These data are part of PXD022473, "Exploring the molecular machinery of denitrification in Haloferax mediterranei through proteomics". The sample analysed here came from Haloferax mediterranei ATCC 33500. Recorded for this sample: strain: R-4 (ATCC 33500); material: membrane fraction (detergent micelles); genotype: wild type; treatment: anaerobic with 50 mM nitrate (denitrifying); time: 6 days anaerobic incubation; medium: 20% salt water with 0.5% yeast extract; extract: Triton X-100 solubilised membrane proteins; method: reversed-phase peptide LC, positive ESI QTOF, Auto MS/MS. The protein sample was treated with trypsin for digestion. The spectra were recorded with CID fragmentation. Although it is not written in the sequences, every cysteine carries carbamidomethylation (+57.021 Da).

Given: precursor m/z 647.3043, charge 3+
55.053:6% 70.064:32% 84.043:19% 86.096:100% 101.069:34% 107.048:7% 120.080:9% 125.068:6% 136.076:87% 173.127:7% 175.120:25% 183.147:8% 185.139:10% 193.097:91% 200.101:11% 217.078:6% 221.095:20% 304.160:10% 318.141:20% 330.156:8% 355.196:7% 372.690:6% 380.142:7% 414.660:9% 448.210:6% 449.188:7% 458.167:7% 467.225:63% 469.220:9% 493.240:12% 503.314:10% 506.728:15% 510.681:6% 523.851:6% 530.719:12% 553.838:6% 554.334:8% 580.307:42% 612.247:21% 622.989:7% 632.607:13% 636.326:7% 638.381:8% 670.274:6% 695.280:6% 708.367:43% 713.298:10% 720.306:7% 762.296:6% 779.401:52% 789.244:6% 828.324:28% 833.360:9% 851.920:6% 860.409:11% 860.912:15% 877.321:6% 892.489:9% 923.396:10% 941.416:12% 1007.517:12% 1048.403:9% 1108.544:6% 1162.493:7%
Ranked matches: {"GYPGYMYTDLAQLYER": "very strong, 99%"}
PTMs: none | Elemental formula: C89H126N20O27S | Precursor error: +4.6 ppm | Intensity explained: 67% | Backbone bonds with an ion: 12 of 15 | Protein match: A-type ATP synthase subunit B (atpB, I3R1D2) | Species: Haloferax mediterranei | Measured neutral mass: 1938.891 Da | Order not shown by the fragments: G1-Y2, G4-M6
Ions assigned: 70.064 -> Imm-P | 84.043 -> Imm-E-H2O | 86.096 -> Imm-L/I | 136.076 -> Imm-Y | 175.120 -> y1 | 193.097 -> a2 | 200.101 -> AQ internal | 221.095 -> b2 | 304.160 -> y2 | 318.141 -> b3 | 380.142 -> YTD internal | 449.188 -> PGYM internal | 467.225 -> y3 | 580.307 -> y4 | 612.247 -> PGYMY internal | 636.326 -> y10++ | 708.367 -> y5 | 713.298 -> PGYMYT internal | 779.401 -> y6 | 860.409 -> y14++ | 860.912 -> y14++ 13C | 892.489 -> y7 | 1007.517 -> y8 | 1048.403 -> b9 | 1108.544 -> y9